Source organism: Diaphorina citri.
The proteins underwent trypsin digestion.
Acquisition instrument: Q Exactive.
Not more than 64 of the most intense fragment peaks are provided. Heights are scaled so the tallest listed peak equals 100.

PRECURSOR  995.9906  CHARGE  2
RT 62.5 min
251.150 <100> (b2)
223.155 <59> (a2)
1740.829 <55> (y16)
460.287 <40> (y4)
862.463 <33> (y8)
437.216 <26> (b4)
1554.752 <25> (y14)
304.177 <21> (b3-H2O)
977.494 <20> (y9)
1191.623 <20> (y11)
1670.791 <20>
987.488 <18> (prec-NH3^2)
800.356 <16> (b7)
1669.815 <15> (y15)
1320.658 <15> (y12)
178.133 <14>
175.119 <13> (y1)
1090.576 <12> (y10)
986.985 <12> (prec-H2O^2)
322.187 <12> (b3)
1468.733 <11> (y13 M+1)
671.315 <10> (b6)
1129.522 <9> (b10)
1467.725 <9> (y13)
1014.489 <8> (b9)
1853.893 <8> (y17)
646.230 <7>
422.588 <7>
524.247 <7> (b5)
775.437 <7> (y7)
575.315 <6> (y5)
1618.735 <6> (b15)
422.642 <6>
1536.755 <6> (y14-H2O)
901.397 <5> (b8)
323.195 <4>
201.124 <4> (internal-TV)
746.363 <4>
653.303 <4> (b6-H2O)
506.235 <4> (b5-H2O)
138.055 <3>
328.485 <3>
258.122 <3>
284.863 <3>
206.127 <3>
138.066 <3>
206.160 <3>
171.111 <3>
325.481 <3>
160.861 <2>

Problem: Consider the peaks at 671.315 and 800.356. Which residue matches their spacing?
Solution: A difference of 129.041 is observed; it matches glutamate (E), residue mass 129.043.

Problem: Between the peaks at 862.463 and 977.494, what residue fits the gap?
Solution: Peak-to-peak difference 115.031; matches aspartate (D), residue mass 115.027.

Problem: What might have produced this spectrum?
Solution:
1. HLADSFETLDSTVDSVVR (confidence 99%)

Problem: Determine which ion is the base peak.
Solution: m/z 251.150: b2, the first 2 residues (HL), charge 1+.

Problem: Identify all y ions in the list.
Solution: y1, y4, y5, y7, y8, y9, y10, y11, y12, y13, y14, y15, y16 and y17.

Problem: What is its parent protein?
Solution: Cytochrome b-c1 complex subunit 2, mitochondrial (LOC103510564, A0A3Q0J125), residues 311 to 328.

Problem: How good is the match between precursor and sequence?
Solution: m/z (calc) = 995.9895; error = +1.2 ppm.